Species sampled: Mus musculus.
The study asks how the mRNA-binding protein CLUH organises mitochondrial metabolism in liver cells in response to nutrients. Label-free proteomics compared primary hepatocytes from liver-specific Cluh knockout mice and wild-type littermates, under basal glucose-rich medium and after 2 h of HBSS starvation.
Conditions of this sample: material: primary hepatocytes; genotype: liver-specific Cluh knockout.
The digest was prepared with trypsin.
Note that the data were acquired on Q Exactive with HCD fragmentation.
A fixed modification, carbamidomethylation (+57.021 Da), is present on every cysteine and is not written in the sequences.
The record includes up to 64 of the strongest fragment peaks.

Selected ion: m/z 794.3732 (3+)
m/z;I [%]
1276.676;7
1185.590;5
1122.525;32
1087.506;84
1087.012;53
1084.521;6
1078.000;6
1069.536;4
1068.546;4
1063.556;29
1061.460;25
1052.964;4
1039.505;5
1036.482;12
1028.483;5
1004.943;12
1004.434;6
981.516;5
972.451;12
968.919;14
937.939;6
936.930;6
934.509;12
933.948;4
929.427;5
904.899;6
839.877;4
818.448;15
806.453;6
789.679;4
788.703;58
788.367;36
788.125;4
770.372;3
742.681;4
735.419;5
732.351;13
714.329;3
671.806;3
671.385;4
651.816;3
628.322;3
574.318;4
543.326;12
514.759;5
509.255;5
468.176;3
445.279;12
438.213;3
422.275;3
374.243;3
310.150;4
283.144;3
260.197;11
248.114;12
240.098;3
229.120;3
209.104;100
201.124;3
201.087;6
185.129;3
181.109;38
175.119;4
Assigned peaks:
260.197	y2 +IK
374.243	y3 +N
445.279	y4 +A
574.318	y5 +E
732.351	y12++
936.930	y15++ +FFD
972.451	y16++ +A
1036.482	y17++ +Q
1087.012	y18++ +T
1122.525	y19++ +A
209.104	b2 +HA
310.150	b3 +T
438.213	b4 +Q
509.255	b5 +A
839.877	b14++
968.919	b16++ +EE
1004.434	b17++ +A
1061.460	b18++ +N
1078.000	y18-H2O++
1052.964	b18-NH3++
181.109	a2
788.367	parent-H2O+++
788.703	parent-NH3+++
1004.943	b17++ iso1
1087.506	y18++ iso1
Best match: HATQAFFDCLRAEMEEANIK
Confidence: 0.99
Other possibilities: none in contention
Modifications: only the fixed ones
Formula: C102H157N29O33S2
Theoretical neutral mass: 2380.0940 Da
Intensity explained: 71%
Backbone bonds with an ion: 11 of 19
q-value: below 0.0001
Protein: Dehydrogenase/reductase SDR family member 7B (Dhrs7b, Q99J47)
Position in protein: 210-229
Neutral mass: 2380.098 Da
Probable co-eluting peptide: EAGVRLMIDAEQSYFQPAISR (3+, m/z 794.40): y1 175.119, b2 201.087, y5 543.326, y6 671.385, y7 818.448, y8 981.516, y9 1068.546, b11 1185.590